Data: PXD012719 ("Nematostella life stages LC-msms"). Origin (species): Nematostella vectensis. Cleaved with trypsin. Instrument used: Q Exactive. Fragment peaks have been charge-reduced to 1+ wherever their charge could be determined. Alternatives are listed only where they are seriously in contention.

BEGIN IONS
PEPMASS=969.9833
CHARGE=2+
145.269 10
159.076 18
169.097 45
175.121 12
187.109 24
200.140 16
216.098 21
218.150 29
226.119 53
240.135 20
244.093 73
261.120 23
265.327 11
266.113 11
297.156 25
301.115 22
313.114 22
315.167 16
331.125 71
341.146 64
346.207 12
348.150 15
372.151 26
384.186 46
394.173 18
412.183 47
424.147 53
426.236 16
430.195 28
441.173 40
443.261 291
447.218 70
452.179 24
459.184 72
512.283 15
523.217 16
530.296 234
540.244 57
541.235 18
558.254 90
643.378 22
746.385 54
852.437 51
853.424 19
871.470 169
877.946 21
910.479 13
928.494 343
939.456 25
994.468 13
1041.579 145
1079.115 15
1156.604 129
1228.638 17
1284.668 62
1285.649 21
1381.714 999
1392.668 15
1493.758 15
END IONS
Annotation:
| m/z | ion |
|---|---|
| 218.150 | y2 +AK |
| 346.207 | y3 +Q |
| 443.261 | y4 +P |
| 530.296 | y5 +S |
| 643.378 | y6 +I |
| 871.470 | y8 +PM |
| 928.494 | y9 +G |
| 1041.579 | y10 +L |
| 1156.604 | y11 +D |
| 1284.668 | y13 +GA |
| 1381.714 | y14 +P |
| 187.109 | b2 +VS |
| 315.167 | b4 +AG |
| 430.195 | b5 +D |
| 558.254 | b6 +Q |
| 200.140 | y2-H2O |
| 426.236 | y4-NH3 |
| 512.283 | y5-H2O |
| 910.479 | y9-H2O |
| 746.385 | y15-H2O 2+ |
| 169.097 | b2-H2O |
| 240.135 | b3-H2O |
| 297.156 | b4-H2O |
| 412.183 | b5-H2O |
| 540.244 | b6-H2O |
| 541.235 | b6-NH3 |
| 1392.668 | b15-NH3 |
| 159.076 | internal-SA |
| 216.098 | internal-SAG |
| 226.119 | internal-QP |
| 244.093 | internal-DQ |
| 301.115 | internal-GDQ |
| 331.125 | internal-SAGD |
| 341.146 | internal-DQP |
| 372.151 | internal-AGDQ |
| 384.186 | internal-SPQA |
Putative peptide: VSAGDQPGADLGPMISPQAK
Posterior probability: 0.99
Modifications: none
Calculated mass: 1937.9517 Da
Matched intensity: 85%
Cleavages seen: 14 of 19
Protein's organism: Nematostella vectensis
Neutral mass: 1937.952 Da